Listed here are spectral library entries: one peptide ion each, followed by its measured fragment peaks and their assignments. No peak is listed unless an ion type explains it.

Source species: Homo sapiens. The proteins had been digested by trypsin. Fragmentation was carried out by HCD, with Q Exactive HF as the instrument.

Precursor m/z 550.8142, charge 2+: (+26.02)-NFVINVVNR
    86.096 (100) imm. L/I
    87.055 (3) imm. N
    113.071 (6) a1
    120.081 (71) imm. F
    141.066 (2) b1
    175.119 (14) y1
    200.139 (2) int. IN-CO
    228.134 (6) int. IN
    260.139 (49) a2
    271.110 (2) b2-NH3
    272.136 (2) y2-NH3
    288.134 (42) b2
    327.202 (5) int. VIN
    359.207 (7) a3
    387.202 (5) b3
    388.228 (6) y3
    487.298 (5) y4
    601.341 (26) y5
    697.395 (2) y6-NH3
    714.427 (56) y6
    813.496 (30) y7
Est. probability: 0.85

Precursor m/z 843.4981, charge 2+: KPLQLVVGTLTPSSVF
    120.081 (17) imm. F
    129.102 (11) int. VG-CO
    157.097 (11) int. VG
    159.113 (16) int. SV-CO
    166.086 (15) y1
    167.081 (13) int. PS-H2O
    171.113 (2) int. TP-CO
    185.092 (24) int. PS
    187.108 (21) int. SV
    197.128 (2) int. TL-H2O
    199.107 (8) int. TP
    215.138 (3) int. TL
    226.155 (3) b2
    242.149 (3) int. LQ
    254.113 (78) int. PSS-H2O
    265.155 (12) y2
    268.129 (2) int. TPS-H2O
    272.124 (26) int. PSS
    286.140 (2) int. TPS
    321.227 (3) b3-H2O
    334.177 (2) y3-H2O
    339.202 (11) int. PLQ
    339.241 (3) b3
    371.191 (32) int. PSSV
    373.208 (2) int. GTLT
    450.275 (2) b4-NH3
    452.285 (19) int. PLQL
    459.791 (4) b9-H2O^2
    467.297 (4) b4
    516.330 (3) b10-H2O^2
    536.270 (48) y5
    551.358 (16) int. PLQLV
    566.856 (9) b11-H2O^2
    575.861 (18) b11^2
    580.380 (13) b5
    637.315 (7) y6
    650.419 (9) int. PLQLVV
    662.418 (3) b6-NH3
    679.448 (29) b6
    750.528 (2) a7
    778.516 (34) b7
    835.538 (8) b8
    918.579 (12) b9-H2O
    936.591 (27) b9
    1031.652 (16) b10-H2O
    1049.667 (43) b10
    1132.713 (23) b11-H2O
    1150.720 (100) b11
    1403.833 (8) b14-H2O
    1421.838 (3) b14
Est. probability: 0.99

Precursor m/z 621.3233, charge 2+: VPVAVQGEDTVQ
    101.071 (11) imm. Q
    102.055 (5) imm. E
    129.066 (4) y1-H2O
    130.050 (65) y1-NH3
    143.118 (1) int. VA-CO
    147.076 (100) y1
    169.133 (5) a2
    171.112 (1) int. VA
    173.129 (3) int. TV-CO
    183.112 (1) int. TV-H2O
    187.071 (3) int. GE
    189.087 (4) int. DT-CO
    197.129 (10) b2
    199.071 (4) int. DT-H2O
    201.123 (3) int. TV
    217.082 (4) int. DT
    228.134 (4) y2-H2O
    229.118 (2) y2-NH3
    246.146 (9) y2
    268.166 (9) int. PVA
    296.197 (4) b3
    299.171 (3) int. AVQ
    315.128 (1) int. QGE
    339.239 (6) a4
    367.234 (23) b4
    430.156 (5) int. QGED
    438.306 (5) a5
    466.301 (13) b5
    495.295 (8) int. PVAVQ
    594.362 (12) b6
    630.275 (2) y6-H2O
    651.380 (4) b7
    780.429 (7) b8
    895.454 (9) b9
    978.490 (16) b10-H2O
    996.503 (5) b10
Est. probability: 0.99

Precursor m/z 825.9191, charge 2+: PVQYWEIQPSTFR
    120.081 (24) imm. F
    136.076 (22) imm. Y
    159.091 (14) imm. W
    169.134 (77) a2
    175.119 (29) y1
    197.129 (48) b2
    198.124 (16) int. QP-CO
    226.119 (47) int. QP
    228.134 (11) int. VQ
    264.133 (16) int. QY-CO
    292.130 (5) int. QY
    316.129 (6) int. WE
    325.187 (92) b3
    460.254 (6) a4
    478.207 (3) int. QYW
    488.250 (22) b4
    510.267 (4) y4
    590.293 (16) y5-NH3
    607.323 (74) y5
    674.322 (5) b5
    717.371 (5) y6-H2O
    718.351 (12) y6-NH3
    735.379 (41) y6
    803.365 (15) b6
    848.461 (46) y7
    977.507 (66) y8
    1146.560 (4) y9-NH3
    1163.582 (100) y9
    1326.647 (93) y10
    1437.676 (18) y11-NH3
    1454.698 (41) y11
    1553.761 (5) y12
Est. probability: 0.99